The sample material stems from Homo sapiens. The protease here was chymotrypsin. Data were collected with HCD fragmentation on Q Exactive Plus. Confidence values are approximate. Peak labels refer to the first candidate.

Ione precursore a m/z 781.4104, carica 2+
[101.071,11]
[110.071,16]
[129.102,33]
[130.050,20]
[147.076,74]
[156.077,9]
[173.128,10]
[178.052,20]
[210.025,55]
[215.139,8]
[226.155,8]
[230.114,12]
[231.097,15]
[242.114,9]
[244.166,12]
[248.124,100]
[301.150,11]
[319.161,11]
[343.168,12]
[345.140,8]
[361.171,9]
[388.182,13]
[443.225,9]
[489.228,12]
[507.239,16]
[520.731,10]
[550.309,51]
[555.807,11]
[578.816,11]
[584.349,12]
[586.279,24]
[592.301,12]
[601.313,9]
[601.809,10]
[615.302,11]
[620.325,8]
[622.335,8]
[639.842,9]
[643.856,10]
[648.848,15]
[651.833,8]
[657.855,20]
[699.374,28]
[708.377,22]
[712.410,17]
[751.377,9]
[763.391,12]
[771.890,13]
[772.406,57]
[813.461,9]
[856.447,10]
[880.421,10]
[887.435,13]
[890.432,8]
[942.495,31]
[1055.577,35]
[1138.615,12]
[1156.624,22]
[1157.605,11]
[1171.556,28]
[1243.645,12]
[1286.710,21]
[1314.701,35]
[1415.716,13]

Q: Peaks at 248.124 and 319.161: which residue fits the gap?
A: They sit 71.037 apart, and that matches alanine (A) (residue mass 71.037).

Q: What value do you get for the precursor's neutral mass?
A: With 1.00728 as the proton mass, (m/z − 1.00728) × 2 = 1560.806 Da.

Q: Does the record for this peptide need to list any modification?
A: The answer is no.

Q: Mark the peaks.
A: 248.12 = y(2), 147.08 = y(1), 772.41 = precursor-H2O 2+, 1314.70 = b(12), 1055.58 = b(9), 942.50 = b(8), 699.37 = b(13)-H2O 2+, 708.38 = b(13) 2+, 1156.62 = b(10), 1286.71 = a(12), 130.05 = y(1)-NH3, 657.86 = b(12) 2+, 712.41 = b(6), 507.24 = y(5), 231.10 = y(2)-NH3, 648.85 = b(12)-H2O 2+, 388.18 = y(4)-H2O, 230.11 = y(2)-H2O, 584.35 = b(5), 343.17 = b(3), 1243.65 = b(11), 489.23 = y(5)-H2O, 1138.62 = b(10)-H2O, 301.15 = y(3)-H2O, 101.07 = immonium Q, 319.16 = y(3), 578.82 = b(10) 2+, 601.81 = y(11)-NH3 2+, 813.46 = b(7), 361.17 = internal-TSAT, 622.34 = b(11) 2+, 215.14 = internal-IT, 620.33 = y(6)

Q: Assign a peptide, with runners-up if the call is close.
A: EGRLKQTEITSATQ (0.98)